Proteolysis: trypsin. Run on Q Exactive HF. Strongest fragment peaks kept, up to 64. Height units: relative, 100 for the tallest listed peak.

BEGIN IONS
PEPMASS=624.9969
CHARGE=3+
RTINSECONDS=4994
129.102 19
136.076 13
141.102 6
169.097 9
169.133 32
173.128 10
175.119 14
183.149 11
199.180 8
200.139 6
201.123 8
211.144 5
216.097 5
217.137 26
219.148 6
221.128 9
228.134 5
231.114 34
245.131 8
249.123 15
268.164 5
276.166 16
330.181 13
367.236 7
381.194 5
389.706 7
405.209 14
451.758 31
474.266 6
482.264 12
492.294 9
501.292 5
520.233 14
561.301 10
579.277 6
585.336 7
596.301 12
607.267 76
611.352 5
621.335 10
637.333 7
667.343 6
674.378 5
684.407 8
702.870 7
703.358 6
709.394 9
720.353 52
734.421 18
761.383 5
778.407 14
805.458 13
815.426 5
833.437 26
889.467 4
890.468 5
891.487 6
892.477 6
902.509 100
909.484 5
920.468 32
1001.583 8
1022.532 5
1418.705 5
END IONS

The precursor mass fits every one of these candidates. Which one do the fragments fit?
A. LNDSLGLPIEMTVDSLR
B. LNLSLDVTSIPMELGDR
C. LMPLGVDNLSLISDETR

Final answer: C, LMPLGVDNLSLISDETR. The matched b and y ions number 3 for A, 2 for B and 11 for C.

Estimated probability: 0.99
Fragment annotation: y1 (175.12); y2 (276.17); y3 (405.21); y4 (520.23); y5 (607.27); y6 (720.35); y7 (833.44); y8 (920.47); y13 (1418.71); b2 (245.13); b6 (611.35); y7-H2O (815.43); b10-H2O (1022.53); a2 (217.14); PLG internal (268.16); PLGV internal (367.24); PLGVDN internal (596.30)
Another precursor seems to contribute: FVEFFGPGVSQLSIADR, 3+, precursor 623.66. Ions: y4 (474.27); y5 (561.30); y6 (674.38); y8 (889.47)